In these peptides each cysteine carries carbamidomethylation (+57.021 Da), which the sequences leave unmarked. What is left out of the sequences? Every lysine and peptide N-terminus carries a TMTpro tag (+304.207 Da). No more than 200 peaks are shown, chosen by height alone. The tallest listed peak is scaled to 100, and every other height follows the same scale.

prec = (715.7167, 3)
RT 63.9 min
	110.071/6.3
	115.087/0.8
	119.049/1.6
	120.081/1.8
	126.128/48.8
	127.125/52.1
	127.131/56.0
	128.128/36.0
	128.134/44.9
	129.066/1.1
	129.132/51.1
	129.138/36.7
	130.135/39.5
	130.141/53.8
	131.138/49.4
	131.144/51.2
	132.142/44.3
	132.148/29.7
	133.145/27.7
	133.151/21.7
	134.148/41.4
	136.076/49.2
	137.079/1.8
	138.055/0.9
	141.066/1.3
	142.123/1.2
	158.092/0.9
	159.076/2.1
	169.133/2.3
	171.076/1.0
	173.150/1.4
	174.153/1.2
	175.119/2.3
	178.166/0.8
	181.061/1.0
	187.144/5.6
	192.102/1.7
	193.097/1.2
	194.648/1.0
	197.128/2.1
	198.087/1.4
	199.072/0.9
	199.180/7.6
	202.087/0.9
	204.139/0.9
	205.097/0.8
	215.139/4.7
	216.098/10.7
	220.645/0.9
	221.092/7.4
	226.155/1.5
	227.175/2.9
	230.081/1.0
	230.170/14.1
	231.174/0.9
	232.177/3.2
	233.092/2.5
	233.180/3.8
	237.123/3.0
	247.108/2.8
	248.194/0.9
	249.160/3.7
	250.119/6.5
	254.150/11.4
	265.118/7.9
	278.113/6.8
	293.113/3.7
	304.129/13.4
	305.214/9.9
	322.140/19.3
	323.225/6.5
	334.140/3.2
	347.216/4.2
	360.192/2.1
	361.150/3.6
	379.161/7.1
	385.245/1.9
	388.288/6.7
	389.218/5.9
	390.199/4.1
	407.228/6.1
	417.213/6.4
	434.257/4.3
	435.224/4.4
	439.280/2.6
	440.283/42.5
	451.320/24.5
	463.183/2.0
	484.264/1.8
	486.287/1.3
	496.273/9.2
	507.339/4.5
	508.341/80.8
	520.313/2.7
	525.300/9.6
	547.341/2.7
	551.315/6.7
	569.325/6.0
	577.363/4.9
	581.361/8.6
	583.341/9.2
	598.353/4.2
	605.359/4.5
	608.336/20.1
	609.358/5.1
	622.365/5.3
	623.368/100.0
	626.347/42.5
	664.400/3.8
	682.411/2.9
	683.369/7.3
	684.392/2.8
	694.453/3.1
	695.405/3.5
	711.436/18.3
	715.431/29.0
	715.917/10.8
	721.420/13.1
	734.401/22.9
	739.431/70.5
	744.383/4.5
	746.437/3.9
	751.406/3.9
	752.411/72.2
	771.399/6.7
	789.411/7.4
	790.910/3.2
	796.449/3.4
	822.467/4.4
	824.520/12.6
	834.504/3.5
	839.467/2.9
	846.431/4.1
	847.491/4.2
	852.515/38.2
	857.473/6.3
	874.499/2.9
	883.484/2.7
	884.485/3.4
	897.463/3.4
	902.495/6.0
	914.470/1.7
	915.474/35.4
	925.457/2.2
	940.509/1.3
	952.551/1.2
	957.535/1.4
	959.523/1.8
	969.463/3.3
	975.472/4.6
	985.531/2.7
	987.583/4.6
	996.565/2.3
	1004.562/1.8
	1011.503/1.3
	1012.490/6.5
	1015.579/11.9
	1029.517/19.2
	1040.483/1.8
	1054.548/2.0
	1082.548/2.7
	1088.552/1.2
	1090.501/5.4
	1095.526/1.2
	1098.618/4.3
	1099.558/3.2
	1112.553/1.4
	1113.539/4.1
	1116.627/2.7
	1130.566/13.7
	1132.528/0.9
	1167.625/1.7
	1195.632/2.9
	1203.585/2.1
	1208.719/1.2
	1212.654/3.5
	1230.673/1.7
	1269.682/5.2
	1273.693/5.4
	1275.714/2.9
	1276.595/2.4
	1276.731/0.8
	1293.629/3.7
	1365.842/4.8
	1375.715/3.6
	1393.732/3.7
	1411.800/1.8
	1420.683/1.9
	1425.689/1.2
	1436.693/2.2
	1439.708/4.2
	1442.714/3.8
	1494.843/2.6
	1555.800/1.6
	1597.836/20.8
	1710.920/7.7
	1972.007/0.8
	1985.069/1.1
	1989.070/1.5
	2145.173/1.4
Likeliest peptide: YGTLIYTNYEN[+0.9840]GK
Confidence: 99%
PTMs: deamidation on N11; Backbone bonds with an ion: 11 of 12; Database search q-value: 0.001; Protein's organism: Rattus norvegicus; Residues whose order the peaks leave open: Y1-G2
Identified fragments: 126.128 reporter, 127.125 reporter, 127.131 reporter, 128.128 reporter, 128.134 reporter, 129.132 reporter, 129.138 reporter, 130.135 reporter, 130.141 reporter, 131.138 reporter, 131.144 reporter, 132.142 reporter, 132.148 reporter, 133.145 reporter, 133.151 reporter, 134.148 reporter, 136.076 Imm-Y, 137.079 Imm-Y 13C, 141.066 int. GT-H2O, 159.076 int. GT, 187.144 int. TL-CO, 197.128 int. TL-H2O, 198.087 int. TN-H2O, 199.180 int. LI-CO, 215.139 int. TL, 216.098 int. TN, 227.175 int. LI, 237.123 int. YT-CO, 247.108 int. YT-H2O, 250.119 int. NY-CO, 265.118 int. YT, 278.113 int. NY, 293.113 int. YE, 305.214 intact tag, 361.150 int. YTN-H2O, 379.161 int. YTN, 385.245 int. GTLI, 440.283 a1, 451.320 y1, 508.341 y2, 525.300 b2, 598.353 a3, 605.359 y3-H2O, 608.336 b3-H2O, 623.368 y3, 626.347 b3, 711.436 a4, 721.420 b4-H2O, 734.401 y4-H2O, 739.431 b4, 752.411 y4, 824.520 a5, 834.504 b5-H2O, 852.515 b5, 897.463 y5-H2O, 915.474 y5, 987.583 a6, 1011.503 y6-H2O, 1012.490 y6-NH3, 1015.579 b6, 1029.517 y6, 1098.618 b7-H2O, 1112.553 y7-H2O, 1113.539 y7-NH3, 1116.627 b7, 1130.566 y7, 1212.654 b8-H2O, 1230.673 b8, 1276.595 y8-NH3, 1293.629 y8, 1375.715 b9-H2O, 1393.732 b9

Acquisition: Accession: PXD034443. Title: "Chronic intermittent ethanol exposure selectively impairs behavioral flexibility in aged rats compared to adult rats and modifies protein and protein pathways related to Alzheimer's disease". The sample was obtained from Rattus norvegicus. Hippocampus homogenized in 8 M urea/HEPES by sonication, reduced with TCEP, alkylated with iodoacetamide, trypsin digested; TMTpro labelled, fractionated, phosphopeptides enriched for phospho runs; analysed on Q Exactive HF. Recorded for this sample: material: hippocampus; time: young adult (8 weeks old at start); tmt mix: ethanol gavage and water gavage rats; fraction: 7. Enzyme: trypsin. The instrument was Q Exactive HF.